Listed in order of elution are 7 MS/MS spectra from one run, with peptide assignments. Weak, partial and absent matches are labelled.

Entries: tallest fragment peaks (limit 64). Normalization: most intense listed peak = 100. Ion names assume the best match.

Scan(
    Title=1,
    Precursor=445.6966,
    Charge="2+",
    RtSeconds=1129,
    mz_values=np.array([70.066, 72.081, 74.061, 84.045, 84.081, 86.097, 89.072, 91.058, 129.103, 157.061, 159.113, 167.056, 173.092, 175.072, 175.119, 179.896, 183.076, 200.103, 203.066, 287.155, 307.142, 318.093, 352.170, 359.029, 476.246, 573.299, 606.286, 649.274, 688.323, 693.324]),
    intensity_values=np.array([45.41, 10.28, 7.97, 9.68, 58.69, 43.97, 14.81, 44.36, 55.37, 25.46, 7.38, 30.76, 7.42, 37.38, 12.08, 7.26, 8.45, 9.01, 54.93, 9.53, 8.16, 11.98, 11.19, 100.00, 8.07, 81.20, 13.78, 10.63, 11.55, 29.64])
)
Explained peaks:
  175.119 y1 +R
  476.246 y4 +DVS
  573.299 y5 +P
  287.155 y5²⁺
  688.323 y6 +D
  203.066 b2 +SD
  318.093 b3 +D
  175.072 a2
  70.066 imm(P)
  72.081 imm(V)
Best candidate: SDDPDVSR, 0.90 / SDDPEATR, 0.05
The evidence is split between these peptides.
Mods: none

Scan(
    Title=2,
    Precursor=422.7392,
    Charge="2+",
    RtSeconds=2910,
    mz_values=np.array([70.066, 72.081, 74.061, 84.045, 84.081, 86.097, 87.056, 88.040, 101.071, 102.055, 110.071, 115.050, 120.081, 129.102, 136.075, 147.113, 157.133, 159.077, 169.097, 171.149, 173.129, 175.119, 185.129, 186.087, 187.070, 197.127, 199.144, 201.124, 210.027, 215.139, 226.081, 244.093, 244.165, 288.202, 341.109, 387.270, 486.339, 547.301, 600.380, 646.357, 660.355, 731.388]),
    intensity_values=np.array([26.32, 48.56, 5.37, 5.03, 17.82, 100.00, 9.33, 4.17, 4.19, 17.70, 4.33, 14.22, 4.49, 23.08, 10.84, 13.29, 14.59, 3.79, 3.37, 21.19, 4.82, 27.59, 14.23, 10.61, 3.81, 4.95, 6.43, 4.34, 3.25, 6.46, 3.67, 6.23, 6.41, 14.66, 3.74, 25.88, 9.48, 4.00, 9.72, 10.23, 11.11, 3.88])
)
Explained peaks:
  175.119 y1 +R
  288.202 y2 +I
  387.270 y3 +V
  486.339 y4 +V
  600.380 y5 +N
  115.050 b2 +GG
  244.093 b3 +E
  226.081 b3-H2O
  341.109 b4-NH3
  87.056 a2
  159.077 internal GE-CO
  171.149 internal VV-CO
  187.070 internal GE
  199.144 internal VV
  72.081 imm(V)
  84.045 imm(E-H2O)
  86.097 imm(L/I)
  102.055 imm(E)
Best candidate: GGENVVIR selected as M+1, 0.99
Mods: none

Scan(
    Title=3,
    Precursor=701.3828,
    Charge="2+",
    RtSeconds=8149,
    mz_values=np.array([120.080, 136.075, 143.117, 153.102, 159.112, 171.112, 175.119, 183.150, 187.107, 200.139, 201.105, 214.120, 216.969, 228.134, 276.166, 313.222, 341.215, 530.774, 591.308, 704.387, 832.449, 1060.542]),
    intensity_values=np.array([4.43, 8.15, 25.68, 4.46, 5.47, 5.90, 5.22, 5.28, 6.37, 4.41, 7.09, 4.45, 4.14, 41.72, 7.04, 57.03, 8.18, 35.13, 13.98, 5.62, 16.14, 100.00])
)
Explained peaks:
  175.119 y1 +R
  276.166 y2 +T
  591.308 y5 +SVE
  704.387 y6 +I
  832.449 y8 +GA
  1060.542 y10 +PM
  530.774 y10²⁺
  171.112 b2 +LG
  228.134 b3 +G
  341.215 b4 +I
  153.102 b2-H2O
  143.117 a2
  200.139 a3
  313.222 a4
  159.112 internal SV-CO
  187.107 internal SV
Best candidate: LGGIPMGAISVETR selected as M+1, 0.99
Mods: none

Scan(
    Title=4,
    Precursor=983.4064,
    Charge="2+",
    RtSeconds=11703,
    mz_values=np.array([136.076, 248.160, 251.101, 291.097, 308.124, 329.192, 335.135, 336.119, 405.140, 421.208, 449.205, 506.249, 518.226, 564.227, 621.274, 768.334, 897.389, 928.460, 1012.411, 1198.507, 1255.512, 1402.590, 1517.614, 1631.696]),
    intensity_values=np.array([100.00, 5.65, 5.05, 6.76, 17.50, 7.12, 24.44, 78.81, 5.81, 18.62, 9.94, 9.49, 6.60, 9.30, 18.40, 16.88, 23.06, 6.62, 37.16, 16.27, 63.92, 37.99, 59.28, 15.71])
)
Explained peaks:
  248.160 y2 +TK
  506.249 y4 +EE
  621.274 y5 +D
  897.389 y7 +EF
  1012.411 y8 +D
  1198.507 y9 +W
  1255.512 y10 +G
  1402.590 y11 +F
  1517.614 y12 +D
  336.119 b3 +N(+0.98)GY
  449.205 b4 +I
  564.227 b5 +D
  768.334 b7 +FG
  308.124 a3
  421.208 a4
  136.076 imm(Y)
Best candidate: N(+0.98)GYIDFGWDEFDEETK, 0.90
Mods: deamidation on N1

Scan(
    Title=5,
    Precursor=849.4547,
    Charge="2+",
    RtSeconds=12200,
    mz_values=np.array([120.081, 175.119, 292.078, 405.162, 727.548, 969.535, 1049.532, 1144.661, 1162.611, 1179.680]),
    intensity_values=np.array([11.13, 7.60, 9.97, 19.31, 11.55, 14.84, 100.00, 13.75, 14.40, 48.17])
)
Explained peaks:
  175.119 y1 +R
  969.535 y9
  1179.680 y11 +PI
  292.078 b2 +MC(+57.02)
  405.162 b3 +L
Best candidate: MC(+57.02)LLPIPELVATSPR selected as M+1, 0.90
Mods: carbamidomethylation on C2

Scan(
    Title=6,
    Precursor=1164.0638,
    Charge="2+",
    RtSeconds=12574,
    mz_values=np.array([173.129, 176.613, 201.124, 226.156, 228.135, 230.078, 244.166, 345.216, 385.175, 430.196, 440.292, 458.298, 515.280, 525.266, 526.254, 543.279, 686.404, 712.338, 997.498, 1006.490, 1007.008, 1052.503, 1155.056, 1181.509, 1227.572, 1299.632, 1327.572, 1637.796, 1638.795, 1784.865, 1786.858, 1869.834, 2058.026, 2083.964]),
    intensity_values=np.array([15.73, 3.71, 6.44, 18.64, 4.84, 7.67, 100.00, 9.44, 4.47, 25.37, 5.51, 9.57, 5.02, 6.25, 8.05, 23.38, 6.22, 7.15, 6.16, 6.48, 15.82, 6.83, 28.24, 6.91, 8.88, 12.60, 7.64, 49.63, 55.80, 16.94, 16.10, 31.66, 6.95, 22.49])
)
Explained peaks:
  244.166 y2 +PK
  345.216 y3 +T
  458.298 y4 +L
  686.404 y6 +ID
  1227.572 y10
  1637.796 y14
  1784.865 y15 +F
  1006.490 y17²⁺ +NI
  201.124 b2 +TV
  430.196 b4 +DN
  543.279 b5 +I
  1869.834 b16
  2083.964 b18 +LT
  226.156 y2-H2O
  440.292 y4-H2O
  997.498 y17-H2O²⁺
  525.266 b5-H2O
  526.254 b5-NH3
  173.129 a2
  515.280 a5
  1155.056 prec-H2O²⁺
  228.135 internal NI
  230.078 internal DN
  1638.795 y14+i
Best candidate: TVDNIFPLEAPFC(+57.02)DIDLTPK, carrying a sodium ion in place of a proton (+21.982 Da) at an undetermined site, 0.90

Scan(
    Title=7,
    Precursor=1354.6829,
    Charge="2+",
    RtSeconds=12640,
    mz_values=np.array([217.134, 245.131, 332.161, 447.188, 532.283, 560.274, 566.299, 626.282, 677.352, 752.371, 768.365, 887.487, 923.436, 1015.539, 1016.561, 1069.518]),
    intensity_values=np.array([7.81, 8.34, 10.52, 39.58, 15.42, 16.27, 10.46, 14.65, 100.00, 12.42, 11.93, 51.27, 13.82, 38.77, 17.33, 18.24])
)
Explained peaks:
  677.352 y6
  887.487 y8 +PL
  1015.539 y9 +Q
  752.371 b7
  217.134 internal PF-CO
  245.131 internal PF
  332.161 internal PFS
  447.188 internal PFSD
  560.274 internal PFSDL
Best candidate: EGYFLAAPGGDGEITTIQPLPFSDLV selected as M+1, 0.60

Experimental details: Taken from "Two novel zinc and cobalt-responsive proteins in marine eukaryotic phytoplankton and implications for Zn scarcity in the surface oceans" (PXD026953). Experimental condition: organism: Thalassiosira pseudonana; strain: CCMP1335; material: whole cells; treatment: zinc added (no cobalt); time: log phase; medium: EDTA-buffered trace metal seawater medium. The protein sample was treated with trypsin for digestion. MS used: Q Exactive.